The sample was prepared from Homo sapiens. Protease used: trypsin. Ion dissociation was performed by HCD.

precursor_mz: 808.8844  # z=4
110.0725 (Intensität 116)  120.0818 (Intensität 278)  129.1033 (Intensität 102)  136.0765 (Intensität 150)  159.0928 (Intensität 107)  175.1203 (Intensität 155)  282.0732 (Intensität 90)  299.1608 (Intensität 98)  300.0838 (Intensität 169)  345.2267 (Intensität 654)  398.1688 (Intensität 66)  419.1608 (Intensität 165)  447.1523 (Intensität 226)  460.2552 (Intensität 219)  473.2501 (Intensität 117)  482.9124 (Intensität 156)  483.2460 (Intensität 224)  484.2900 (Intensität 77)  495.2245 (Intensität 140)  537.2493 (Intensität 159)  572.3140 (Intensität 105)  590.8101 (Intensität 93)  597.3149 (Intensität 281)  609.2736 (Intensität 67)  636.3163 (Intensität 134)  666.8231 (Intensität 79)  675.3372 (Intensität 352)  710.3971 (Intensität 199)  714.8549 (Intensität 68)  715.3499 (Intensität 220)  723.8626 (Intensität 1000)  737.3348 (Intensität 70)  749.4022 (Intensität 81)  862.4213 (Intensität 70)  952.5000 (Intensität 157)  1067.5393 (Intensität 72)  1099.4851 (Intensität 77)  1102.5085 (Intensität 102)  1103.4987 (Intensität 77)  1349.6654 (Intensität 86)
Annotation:
723.86 → y(13)++
345.23 → y(3)
675.34 → y(12)++
597.31 → y(5)
120.08 → immonium F
483.25 → y(13)+++ iso1
715.35 → y(13)-NH3++
460.26 → y(4)
710.40 → y(6)
952.50 → y(8)
482.91 → y(13)+++
175.12 → y(1)
495.22 → int(PPAND)
110.07 → immonium H
159.09 → immonium W
299.16 → y(5)++
1349.67 → y(12)
666.82 → y(12)-NH3++
1067.54 → y(9)
714.85 → y(13)-H2O++
398.17 → int(PAND)
Top hit: ADNFVSTHLDKQEWN[Deamidated]PPANDNQLHDGLR
Probability correct: 0.30
Lower-ranked matches: ADN[Deamidated]FVSTHLDKQEWNPPANDNQLHDGLR (prob. 0.30); ADNFVSTHLDKQ[Deamidated]EWNPPANDNQLHDGLR (prob. 0.20); none of these (prob. 0.20)
Source protein: Biorientation of chromosomes in cell division protein 1-like 2 (BOD1L2, Q8IYS8) | Species: Homo sapiens | Measured neutral mass: 3231.508 Da